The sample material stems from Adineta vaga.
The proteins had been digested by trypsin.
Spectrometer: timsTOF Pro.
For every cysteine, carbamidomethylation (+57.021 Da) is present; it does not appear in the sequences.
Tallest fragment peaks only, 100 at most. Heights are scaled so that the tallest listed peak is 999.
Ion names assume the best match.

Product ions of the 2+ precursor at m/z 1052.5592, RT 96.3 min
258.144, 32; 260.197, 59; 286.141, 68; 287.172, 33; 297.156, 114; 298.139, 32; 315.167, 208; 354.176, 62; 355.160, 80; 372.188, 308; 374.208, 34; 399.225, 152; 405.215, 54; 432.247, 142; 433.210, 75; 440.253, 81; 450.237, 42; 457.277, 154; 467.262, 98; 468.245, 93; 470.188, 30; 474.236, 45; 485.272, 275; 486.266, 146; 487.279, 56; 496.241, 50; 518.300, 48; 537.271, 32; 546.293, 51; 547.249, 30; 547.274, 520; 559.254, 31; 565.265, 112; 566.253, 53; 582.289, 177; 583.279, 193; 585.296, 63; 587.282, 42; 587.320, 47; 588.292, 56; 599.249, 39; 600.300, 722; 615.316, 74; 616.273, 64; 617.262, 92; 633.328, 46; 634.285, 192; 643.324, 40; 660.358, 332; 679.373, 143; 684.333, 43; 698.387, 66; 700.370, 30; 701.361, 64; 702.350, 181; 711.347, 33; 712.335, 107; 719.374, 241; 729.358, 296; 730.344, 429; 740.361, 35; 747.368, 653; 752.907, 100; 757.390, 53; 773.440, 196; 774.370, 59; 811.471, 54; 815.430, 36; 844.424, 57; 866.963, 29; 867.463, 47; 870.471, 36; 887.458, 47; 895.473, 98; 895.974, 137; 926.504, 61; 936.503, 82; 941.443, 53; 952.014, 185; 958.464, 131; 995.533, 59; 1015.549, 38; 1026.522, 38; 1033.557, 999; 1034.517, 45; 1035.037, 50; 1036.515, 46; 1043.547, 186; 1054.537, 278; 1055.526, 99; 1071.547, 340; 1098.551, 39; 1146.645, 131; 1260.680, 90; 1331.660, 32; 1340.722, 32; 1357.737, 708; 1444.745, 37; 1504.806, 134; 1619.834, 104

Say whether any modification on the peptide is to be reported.
No, none.

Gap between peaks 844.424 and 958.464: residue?
The gap comes to 114.040. The residue that fits is asparagine (N), residue mass 114.043.

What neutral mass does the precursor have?
From (m/z − 1.00728) × 2 we get 2103.104 Da.

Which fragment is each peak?
y2 at 260.197; y4 at 432.247; y5 at 547.274; y6 at 660.358; y7 at 773.440; y8 at 936.503; y9 at 1033.557; y10 at 1146.645; y11 at 1260.680; y12 at 1357.737; y12++ at 679.373; y13 at 1504.806; y13++ at 752.907; y14 at 1619.834; y15++ at 866.963; y16++ at 895.473; y17++ at 952.014; y18++ at 995.533; b3 at 315.167; b4 at 372.188; b5 at 485.272; b6 at 600.300; b7 at 747.368; b8 at 844.424; b9 at 958.464; b10 at 1071.547; b12 at 1331.660; b13 at 1444.745; y9-H2O at 1015.549; y12-NH3 at 1340.722; b3-H2O at 297.156; b3-NH3 at 298.139; b4-H2O at 354.176; b4-NH3 at 355.160; b5-H2O at 467.262; b5-NH3 at 468.245; b6-H2O at 582.289; b7-H2O at 729.358; b7-NH3 at 730.344; b9-NH3 at 941.443; a3 at 287.172; a5 at 457.277; a7 at 719.374; prec-H2O++ at 1043.547; internal SLG at 258.144; internal GLD at 286.141; internal LPY at 374.208; internal LGLD at 399.225; internal GLDF at 433.210; internal PNLPYL at 698.387; y15++ isotope at 867.463; y16++ isotope at 895.974

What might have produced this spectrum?
NSLGLDFPNLPYLIDGDLK (confident, 99%)

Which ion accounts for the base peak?
m/z 1033.557, ion y9, the last 9 residues (PYLIDGDLK), charge 1+.

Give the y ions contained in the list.
y2, y4, y5, y6, y7, y8, y9, y10, y11, y12, y13, y14, y15, y16, y17 and y18.

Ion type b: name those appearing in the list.
b3, b4, b5, b6, b7, b8, b9, b10, b12 and b13.

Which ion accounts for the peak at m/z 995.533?
What appears at m/z 995.533 is y18++, namely the last 18 residues (SLGLDFPNLPYLIDGDLK), charge 2+.